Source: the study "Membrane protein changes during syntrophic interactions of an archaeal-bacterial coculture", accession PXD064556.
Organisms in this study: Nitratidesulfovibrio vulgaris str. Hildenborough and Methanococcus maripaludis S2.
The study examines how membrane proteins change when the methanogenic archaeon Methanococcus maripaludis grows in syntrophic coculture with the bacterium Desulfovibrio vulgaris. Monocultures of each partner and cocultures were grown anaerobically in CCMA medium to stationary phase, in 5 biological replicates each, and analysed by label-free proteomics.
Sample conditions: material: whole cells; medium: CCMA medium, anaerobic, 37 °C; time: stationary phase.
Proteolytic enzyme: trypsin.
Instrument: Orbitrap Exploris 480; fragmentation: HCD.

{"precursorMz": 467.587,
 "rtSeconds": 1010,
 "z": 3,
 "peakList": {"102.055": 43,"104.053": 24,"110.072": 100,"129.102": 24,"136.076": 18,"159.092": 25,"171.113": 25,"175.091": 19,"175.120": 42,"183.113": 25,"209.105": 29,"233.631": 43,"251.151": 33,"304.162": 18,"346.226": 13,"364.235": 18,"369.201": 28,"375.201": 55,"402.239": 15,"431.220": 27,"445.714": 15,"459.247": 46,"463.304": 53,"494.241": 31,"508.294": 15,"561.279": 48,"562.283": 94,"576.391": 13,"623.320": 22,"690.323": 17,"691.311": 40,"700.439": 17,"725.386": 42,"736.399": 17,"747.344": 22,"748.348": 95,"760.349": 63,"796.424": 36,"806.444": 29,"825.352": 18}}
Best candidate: HLLVIDDEPGHR
Chance of being right: 99%
Mods: none
Chemical formula: C61H97N19O19
Theoretical neutral mass: 1399.7208 Da
Matched intensity: 32%
Protein: Sigma-54 dependent transcriptional regulator/response regulator (DVU_1419, Q72C65)
Location: 3-14
Protein's organism: Nitratidesulfovibrio vulgaris
Neutral mass: 1399.739 Da
Assigned peaks: 175.12 y1, 369.20 y3, 233.63 y4^2, 825.35 y7, 251.15 b2, 364.24 b3, 463.30 b4, 576.39 b5, 806.44 b7, 346.23 b3-18, 102.06 immonium E, 110.07 immonium H